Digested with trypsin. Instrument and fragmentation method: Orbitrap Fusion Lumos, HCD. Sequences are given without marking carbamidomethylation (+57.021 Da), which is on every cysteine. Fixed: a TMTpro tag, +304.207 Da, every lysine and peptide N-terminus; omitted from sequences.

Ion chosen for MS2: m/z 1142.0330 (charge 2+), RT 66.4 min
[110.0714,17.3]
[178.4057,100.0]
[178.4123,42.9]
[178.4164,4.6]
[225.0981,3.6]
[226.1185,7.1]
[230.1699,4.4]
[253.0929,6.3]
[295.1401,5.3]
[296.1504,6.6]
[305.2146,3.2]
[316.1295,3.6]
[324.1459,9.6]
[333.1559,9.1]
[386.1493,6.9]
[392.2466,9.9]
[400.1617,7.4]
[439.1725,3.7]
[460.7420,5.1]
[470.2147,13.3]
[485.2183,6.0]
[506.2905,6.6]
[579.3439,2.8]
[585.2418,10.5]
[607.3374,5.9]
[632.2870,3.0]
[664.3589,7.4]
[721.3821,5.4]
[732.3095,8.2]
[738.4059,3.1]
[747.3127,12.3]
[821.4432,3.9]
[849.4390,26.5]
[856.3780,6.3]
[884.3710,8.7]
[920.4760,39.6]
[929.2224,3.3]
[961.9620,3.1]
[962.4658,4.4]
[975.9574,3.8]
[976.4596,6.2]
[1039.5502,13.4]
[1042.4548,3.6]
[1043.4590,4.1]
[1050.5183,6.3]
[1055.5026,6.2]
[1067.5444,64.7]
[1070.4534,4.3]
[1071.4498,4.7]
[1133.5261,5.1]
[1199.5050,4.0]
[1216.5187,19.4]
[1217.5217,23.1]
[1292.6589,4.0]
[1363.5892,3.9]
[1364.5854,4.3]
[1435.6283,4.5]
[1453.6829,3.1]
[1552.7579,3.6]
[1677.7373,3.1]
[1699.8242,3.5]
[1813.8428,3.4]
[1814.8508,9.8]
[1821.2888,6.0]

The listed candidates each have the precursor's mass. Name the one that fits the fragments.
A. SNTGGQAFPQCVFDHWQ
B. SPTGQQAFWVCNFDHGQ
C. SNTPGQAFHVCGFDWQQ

A, that is, SNTGGQAFPQCVFDHWQ. Compare the matched b and y ions: 17 for A, 1 for B and 3 for C.

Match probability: 0.99
Fragment assignments: immonium H at 110.0714; int(DH-28) at 225.0981; int(PQ) at 226.1185; int(DH) at 253.0929; int(HW-28) at 296.1504; cleaved tag at 305.2146; y(2)-17 at 316.1295; int(HW) at 324.1459; y(2) at 333.1559; int(PQC) at 386.1493; b(1) at 392.2466; int(FDH) at 400.1617; int(DHW) at 439.1725; y(3) at 470.2147; int(PQCV) at 485.2183; b(2) at 506.2905; a(3) at 579.3439; y(4) at 585.2418; b(3) at 607.3374; int(PQCVF) at 632.2870; b(4) at 664.3589; b(5) at 721.3821; y(5) at 732.3095; int(PQCVFD) at 747.3127; a(6) at 821.4432; b(6) at 849.4390; b(7) at 920.4760; b(15)^2+ at 975.9574; b(15)^2+ isotope at 976.4596; a(8) at 1039.5502; b(8)-17 at 1050.5183; b(8) at 1067.5444; precursor-17^2+ at 1133.5261; y(9)-17 at 1199.5050; y(9) at 1216.5187; y(9) isotope at 1217.5217; b(10) at 1292.6589; y(10) at 1363.5892; y(10) isotope at 1364.5854; b(14) at 1813.8428